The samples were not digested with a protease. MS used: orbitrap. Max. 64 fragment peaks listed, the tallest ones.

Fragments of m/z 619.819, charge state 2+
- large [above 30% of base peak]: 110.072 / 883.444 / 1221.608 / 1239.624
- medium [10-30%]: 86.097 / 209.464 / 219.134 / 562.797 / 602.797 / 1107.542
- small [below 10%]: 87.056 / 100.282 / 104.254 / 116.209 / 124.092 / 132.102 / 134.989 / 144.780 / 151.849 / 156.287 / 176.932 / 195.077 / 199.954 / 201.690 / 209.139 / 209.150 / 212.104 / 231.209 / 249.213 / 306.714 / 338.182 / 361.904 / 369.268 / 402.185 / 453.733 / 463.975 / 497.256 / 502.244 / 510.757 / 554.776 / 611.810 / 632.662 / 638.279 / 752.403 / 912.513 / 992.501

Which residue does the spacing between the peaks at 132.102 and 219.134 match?
A residue mass of 87.032, that of serine (S), matches the observed gap of 87.032.

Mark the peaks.
| m/z | ion |
|---|---|
| 132.102 | y1 +L |
| 219.134 | y2 +S |
| 912.513 | y8 |
| 562.797 | y10(2+) +PD |
| 212.104 | b2 +NP |
| 752.403 | b7 |
| 883.444 | b8 +M |
| 510.757 | b9(2+) +H |
| 1107.542 | b10 +S |
| 338.182 | y3-18 |
| 195.077 | b2-17 |
| 502.244 | b9-17(2+) |
| 87.056 | a1 |
| 86.097 | immonium L/I |
| 110.072 | immonium H |

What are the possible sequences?
NPDGVRIMHSL (99%)

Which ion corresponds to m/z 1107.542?
The m/z 1107.542 peak is b10, meaning the first 10 residues (NPDGVRIMHS), charge 1+.

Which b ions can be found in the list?
b2, b7, b8, b9 and b10.

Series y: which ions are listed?
y1, y2, y8 and y10.